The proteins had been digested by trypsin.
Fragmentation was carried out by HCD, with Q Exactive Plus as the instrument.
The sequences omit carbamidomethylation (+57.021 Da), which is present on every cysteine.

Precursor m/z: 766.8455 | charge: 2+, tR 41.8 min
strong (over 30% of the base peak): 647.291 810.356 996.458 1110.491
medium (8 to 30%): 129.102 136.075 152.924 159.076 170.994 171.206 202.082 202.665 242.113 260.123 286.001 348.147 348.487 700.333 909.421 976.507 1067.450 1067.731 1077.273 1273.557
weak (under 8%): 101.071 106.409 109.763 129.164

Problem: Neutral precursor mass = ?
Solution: 1531.676 Da, found by subtracting 1.00728 from the m/z and multiplying the difference by 2.

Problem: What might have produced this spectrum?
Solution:
* SATYNSVYPQSCR: very high

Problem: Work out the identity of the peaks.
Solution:
647.291 → y5
810.356 → y6
909.421 → y7
996.458 → y8
1110.491 → y9
1273.557 → y10
159.076 → b2
260.123 → b3
242.113 → b3-H2O
202.082 → internal-NS
101.071 → imm Q
136.075 → imm Y

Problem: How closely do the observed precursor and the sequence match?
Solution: The error is +2.5 ppm relative to the theoretical m/z of 766.8435.